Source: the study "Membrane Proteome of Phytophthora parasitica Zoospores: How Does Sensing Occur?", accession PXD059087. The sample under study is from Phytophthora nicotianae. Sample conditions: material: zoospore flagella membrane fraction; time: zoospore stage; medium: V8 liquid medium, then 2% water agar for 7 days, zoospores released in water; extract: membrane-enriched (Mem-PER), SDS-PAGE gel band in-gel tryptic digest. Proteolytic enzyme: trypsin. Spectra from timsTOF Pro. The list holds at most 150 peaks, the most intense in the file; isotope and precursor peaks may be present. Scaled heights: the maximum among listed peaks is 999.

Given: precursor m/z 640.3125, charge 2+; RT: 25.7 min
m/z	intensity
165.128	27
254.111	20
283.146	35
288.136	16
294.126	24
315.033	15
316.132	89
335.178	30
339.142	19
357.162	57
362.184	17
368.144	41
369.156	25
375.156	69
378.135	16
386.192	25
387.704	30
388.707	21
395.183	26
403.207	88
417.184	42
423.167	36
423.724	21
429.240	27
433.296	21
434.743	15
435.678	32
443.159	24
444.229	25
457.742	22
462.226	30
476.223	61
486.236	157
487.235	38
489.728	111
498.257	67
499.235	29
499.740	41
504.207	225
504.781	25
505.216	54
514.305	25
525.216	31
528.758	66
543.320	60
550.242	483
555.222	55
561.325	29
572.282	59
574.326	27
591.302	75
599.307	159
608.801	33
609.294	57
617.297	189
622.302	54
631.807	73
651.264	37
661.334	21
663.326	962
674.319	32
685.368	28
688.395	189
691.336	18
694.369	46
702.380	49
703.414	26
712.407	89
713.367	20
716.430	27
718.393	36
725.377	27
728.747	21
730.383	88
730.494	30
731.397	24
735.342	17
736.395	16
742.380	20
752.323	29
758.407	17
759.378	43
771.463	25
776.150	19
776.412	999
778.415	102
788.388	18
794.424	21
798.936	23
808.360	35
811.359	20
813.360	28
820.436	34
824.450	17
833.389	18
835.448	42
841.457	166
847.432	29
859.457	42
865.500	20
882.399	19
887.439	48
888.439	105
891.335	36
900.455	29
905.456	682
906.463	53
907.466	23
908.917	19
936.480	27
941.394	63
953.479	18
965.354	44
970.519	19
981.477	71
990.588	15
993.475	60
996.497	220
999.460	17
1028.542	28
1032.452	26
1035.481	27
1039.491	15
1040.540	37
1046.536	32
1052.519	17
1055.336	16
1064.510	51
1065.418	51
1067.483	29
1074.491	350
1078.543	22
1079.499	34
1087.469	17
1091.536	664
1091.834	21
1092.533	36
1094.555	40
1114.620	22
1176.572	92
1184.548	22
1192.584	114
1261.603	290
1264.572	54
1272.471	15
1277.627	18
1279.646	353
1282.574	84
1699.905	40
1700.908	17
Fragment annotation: 403.207 = y3 +NNR, 550.242 = y4 +M(ox), 663.326 = y5 +L, 776.412 = y6 +I, 905.456 = y7 +E, 1091.536 = y8 +W, 1192.584 = y9 +T, 504.207 = b4, 617.297 = b5 +I, 730.383 = b6 +L, 841.457 = y7-64, 887.439 = y7-18, 444.229 = y7-18^2+, 288.136 = internal-TW, 316.132 = internal-WE, 906.463 = y7 13C, 907.466 = y7 13C2, 1092.533 = y8 13C
Peptide matches: {"STWEILM(ox)NNR": 0.99}
Molecular formula: C54H86N16O18S
Theoretical neutral mass: 1278.6027 Da
Precursor error: +6.1 ppm
Share of listed intensity explained: 45%
Bonds covered: 7 of 9
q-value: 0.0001